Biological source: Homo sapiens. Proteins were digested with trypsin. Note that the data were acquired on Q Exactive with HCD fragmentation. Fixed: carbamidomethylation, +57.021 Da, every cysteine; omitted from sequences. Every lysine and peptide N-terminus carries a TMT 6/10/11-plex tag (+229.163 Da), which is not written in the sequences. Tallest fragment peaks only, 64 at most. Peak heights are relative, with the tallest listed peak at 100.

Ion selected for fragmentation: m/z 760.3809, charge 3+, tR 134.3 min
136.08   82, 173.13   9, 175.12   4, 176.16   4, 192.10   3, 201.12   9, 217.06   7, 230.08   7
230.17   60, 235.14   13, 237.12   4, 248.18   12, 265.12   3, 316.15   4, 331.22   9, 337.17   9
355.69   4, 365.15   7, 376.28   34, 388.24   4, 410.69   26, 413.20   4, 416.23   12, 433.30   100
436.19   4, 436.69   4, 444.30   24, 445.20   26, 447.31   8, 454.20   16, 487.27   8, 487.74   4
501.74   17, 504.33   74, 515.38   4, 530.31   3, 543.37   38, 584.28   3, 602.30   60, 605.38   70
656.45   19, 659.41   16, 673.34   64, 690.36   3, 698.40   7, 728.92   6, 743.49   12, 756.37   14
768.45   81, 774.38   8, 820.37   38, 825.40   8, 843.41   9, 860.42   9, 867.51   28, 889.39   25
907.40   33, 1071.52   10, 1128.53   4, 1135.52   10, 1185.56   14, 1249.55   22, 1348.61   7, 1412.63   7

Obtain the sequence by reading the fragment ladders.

From precursor m/z 760.3809 and charge 3+, the neutral mass comes to 2278.121 Da.

In the y series, reading runs from the C-terminus and begins at water plus a proton (19.018):
y1 376.28: +357.26 = K(+229.16)
y2 433.30: +57.02 = G
y3 504.33: +71.03 = A
y4 605.38: +101.05 = T
y5 768.45: +163.07 = Y
y6 867.51: +99.06 = V
Spacing between the final y ion and MH+: 1411.62 = residues not identified by this step

b ions, from the N-terminus, starting at a proton (1.007):
b? 416.23: +415.22 = possibly W, or A + D, or E + G, after taking off the terminal +229.16 (order not shown)
b? 487.27: +71.04 = A
b? 602.30: +115.03 = D
b? 673.34: +71.04 = A
b? 820.37: +147.03 = M(+15.99)
b? 907.40: +87.03 = S
b? 1135.52: +228.12 = possibly D + L/I, or E + V (order not shown)
b? 1249.55: +114.03 = tentatively N, or G + G
b? 1412.63: +163.08 = Y

Together the steps give <415.22>ADAM[Oxidation]S<228.12><114.03>YVYTAGK, with each open stretch written as its mass.

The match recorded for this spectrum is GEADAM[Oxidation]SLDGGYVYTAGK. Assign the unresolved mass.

415.22 Da is [TMT6plex]-GE, whose residues add up to 415.227.
228.12 Da is LD, whose residues add up to 228.111.
114.03 Da is GG, whose residues add up to 114.043.
Total: 2278.119 Da calculated, 2278.121 Da from the precursor.

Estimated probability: 99%
Ion assignments: imm Y 136.08 | SL-CO internal 173.13 | SL internal 201.12 | DGG internal 230.08 | whole tag 230.17 | YT-CO internal 237.12 | YT internal 265.12 | SLD internal 316.15 | y1 376.28 | a2 388.24 | b2 416.23 | y2 433.30 | b3 487.27 | y3 504.33 | b4-H2O 584.28 | b4 602.30 | y4 605.38 | b5 673.34 | b6-CH4SO 756.37 | y5 768.45 | b6 820.37 | b7-CH4SO 843.41 | y6 867.51 | b7-H2O 889.39 | b7 907.40 | b9-CH4SO 1071.52 | b9 1135.52 | b11-CH4SO 1185.56 | b11 1249.55 | b12-CH4SO 1348.61 | b12 1412.63